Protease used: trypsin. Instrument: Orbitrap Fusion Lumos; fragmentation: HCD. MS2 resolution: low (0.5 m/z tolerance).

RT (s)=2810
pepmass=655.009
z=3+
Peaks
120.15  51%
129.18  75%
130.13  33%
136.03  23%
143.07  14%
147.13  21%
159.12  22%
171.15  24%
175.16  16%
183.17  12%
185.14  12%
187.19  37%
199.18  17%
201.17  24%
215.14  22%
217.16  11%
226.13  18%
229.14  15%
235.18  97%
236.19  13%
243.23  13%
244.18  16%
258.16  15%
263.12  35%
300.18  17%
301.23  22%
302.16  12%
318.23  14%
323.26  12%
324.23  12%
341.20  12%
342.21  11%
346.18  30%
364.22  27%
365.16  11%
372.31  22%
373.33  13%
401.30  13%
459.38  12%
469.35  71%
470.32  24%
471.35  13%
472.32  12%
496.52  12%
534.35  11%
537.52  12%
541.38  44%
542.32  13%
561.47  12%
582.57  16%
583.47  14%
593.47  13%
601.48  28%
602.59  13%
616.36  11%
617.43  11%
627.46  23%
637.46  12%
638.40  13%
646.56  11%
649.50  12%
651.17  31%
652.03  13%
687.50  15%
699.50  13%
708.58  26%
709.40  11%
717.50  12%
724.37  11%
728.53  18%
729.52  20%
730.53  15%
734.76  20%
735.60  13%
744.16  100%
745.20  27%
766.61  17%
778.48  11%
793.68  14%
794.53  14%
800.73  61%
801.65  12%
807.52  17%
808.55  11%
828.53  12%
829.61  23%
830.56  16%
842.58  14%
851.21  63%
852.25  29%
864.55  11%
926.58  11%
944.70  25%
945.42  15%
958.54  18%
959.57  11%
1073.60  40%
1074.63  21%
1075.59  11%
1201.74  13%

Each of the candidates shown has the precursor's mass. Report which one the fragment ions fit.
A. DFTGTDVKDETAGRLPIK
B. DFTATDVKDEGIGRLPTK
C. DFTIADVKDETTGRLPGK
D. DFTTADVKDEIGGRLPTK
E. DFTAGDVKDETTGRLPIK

It is C, DFTIADVKDETTGRLPGK.

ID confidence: confident
Interpreted peaks: 120.15 imm(F), 129.18 y(1)-H2O, 147.13 y(1), 187.19 y(2)-NH3, 235.18 a(2), 263.12 b(2), 301.23 y(3), 346.18 b(3)-H2O, 364.22 b(3), 537.52 y(10)^2, 601.48 y(11)^2, 627.46 y(6), 651.17 y(12)^2, 708.58 y(13)^2, 728.53 y(7), 744.16 y(14)^2, 800.73 y(15)^2, 829.61 y(8), 830.56 y(8) M+1, 851.21 y(16)^2, 958.54 y(9), 959.57 y(9) M+1, 1073.60 y(10), 1074.63 y(10) M+1, 1201.74 y(11)